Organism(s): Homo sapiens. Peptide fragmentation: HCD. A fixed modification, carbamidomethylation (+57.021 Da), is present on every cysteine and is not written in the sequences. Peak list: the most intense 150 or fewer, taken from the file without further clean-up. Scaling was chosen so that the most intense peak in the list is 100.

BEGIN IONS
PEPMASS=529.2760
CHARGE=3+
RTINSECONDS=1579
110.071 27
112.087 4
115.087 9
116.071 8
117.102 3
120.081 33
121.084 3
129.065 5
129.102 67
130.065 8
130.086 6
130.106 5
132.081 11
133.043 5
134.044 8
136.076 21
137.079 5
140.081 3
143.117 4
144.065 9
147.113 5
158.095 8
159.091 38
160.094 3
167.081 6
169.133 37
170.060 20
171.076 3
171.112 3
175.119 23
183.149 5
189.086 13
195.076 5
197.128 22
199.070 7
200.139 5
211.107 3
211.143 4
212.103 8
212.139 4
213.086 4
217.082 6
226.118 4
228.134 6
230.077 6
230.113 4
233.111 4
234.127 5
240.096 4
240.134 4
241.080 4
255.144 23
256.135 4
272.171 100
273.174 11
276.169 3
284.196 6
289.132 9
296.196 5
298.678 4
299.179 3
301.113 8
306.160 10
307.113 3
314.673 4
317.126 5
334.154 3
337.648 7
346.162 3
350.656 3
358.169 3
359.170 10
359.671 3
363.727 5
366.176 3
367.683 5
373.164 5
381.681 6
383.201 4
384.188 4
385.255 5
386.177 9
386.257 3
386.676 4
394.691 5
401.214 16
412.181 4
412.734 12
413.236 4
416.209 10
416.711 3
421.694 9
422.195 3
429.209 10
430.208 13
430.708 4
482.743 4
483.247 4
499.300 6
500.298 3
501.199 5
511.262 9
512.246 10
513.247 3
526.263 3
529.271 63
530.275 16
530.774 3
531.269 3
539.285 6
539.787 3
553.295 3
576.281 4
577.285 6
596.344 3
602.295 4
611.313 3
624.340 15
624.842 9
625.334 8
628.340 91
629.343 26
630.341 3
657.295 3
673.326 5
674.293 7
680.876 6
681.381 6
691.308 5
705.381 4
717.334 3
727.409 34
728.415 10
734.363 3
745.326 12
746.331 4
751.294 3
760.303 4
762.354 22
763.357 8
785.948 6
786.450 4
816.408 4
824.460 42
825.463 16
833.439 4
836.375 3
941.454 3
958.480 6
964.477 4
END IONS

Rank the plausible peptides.
WFKNDAPVVQEPR
Assignment confidence: confident

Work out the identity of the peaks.
112.09 (imm(R-NH3)) | 120.08 (imm(F)) | 121.08 (imm(F) iso1) | 159.09 (imm(W)) | 160.09 (imm(W) iso1) | 169.13 (PV-CO internal) | 175.12 (y_1+) | 197.13 (PV internal) | 200.14 (VQ-CO internal) | 228.13 (VQ internal) | 230.08 (ND internal) | 255.14 (y_2-NH3+) | 256.14 (y_4-H2O++) | 272.17 (y_2+) | 273.17 (y_2+ iso1) | 276.17 (FK internal) | 296.20 (PVV internal) | 301.11 (NDA internal) | 306.16 (a_2+) | 314.67 (y_5++) | 334.15 (b_2+) | 337.65 (b_5-NH3++) | 346.16 (b_5++) | 358.17 (KND internal) | 373.16 (b_6-NH3++) | 381.68 (b_6++) | 383.20 (y_3-H2O+) | 384.19 (y_3-NH3+) | 401.21 (y_3+) | 412.73 (y_7++) | 413.24 (y_7++ iso1) | 421.69 (b_7-NH3++) | 422.20 (b_7-NH3++ iso1) | 429.21 (KNDA internal) | 430.21 (b_7++) | 430.71 (b_7++ iso1) | 511.26 (y_4-H2O+) | 512.25 (y_4-NH3+) | 513.25 (y_4-NH3+ iso1) | 529.27 (precursor+++) | 553.30 (PVVQE internal) | 611.31 (y_5-NH3+) | 628.34 (y_5+) | 629.34 (y_5+ iso1) | 630.34 (y_5+ iso2) | 674.29 (b_5-NH3+) | 727.41 (y_6+) | 728.42 (y_6+ iso1) | 734.36 (a_6+) | 745.33 (b_6-NH3+) | 746.33 (b_6-NH3+ iso1) | 762.35 (b_6+) | 763.36 (b_6+ iso1) | 824.46 (y_7+) | 825.46 (y_7+ iso1) | 941.45 (b_8-NH3+) | 958.48 (b_8+)

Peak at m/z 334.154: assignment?
m/z 334.154 is assigned as b_2+, that is, the first 2 residues (WF), charge 1+.

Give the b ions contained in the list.
b2, b5, b6, b7 and b8.